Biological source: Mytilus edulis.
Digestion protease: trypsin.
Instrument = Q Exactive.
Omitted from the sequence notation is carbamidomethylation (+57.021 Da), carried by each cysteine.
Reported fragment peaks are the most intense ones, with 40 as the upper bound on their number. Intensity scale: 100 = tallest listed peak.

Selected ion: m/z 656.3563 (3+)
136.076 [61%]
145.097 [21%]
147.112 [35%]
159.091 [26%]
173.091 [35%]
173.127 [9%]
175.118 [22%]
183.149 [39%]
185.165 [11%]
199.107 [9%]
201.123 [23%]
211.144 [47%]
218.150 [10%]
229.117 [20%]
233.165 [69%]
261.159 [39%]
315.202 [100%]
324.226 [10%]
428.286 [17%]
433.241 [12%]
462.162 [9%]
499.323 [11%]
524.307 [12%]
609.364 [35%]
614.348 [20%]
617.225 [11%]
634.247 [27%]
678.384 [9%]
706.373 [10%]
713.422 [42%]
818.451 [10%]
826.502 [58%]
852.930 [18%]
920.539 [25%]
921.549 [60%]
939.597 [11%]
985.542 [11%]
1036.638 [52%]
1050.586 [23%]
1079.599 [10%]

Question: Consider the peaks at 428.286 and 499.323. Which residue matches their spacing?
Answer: It works out to 71.037, which fits alanine (A) (residue mass 71.037).

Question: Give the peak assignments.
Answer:
m/z 145.097: a2
m/z 147.112: y1
m/z 173.091: b2
m/z 183.149: int(PL-CO)
m/z 199.107: int(PT)
m/z 201.123: y2-NH3
m/z 211.144: int(PL)
m/z 218.150: y2
m/z 315.202: y3
m/z 324.226: int(PLI)
m/z 428.286: y4
m/z 462.162: int(AENM(ox))
m/z 499.323: y5
m/z 609.364: int(PLIVDA)
m/z 614.348: y6
m/z 617.225: b6-NH3
m/z 634.247: b6
m/z 713.422: y7
m/z 826.502: y8
m/z 939.597: y9
m/z 1036.638: y10

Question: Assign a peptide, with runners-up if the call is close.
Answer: TAAENM(ox)PTVPLIVDALPAK
Confidence: 0.99

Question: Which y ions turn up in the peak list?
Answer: y1, y2, y3, y4, y5, y6, y7, y8, y9 and y10.

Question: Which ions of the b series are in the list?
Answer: b2 and b6.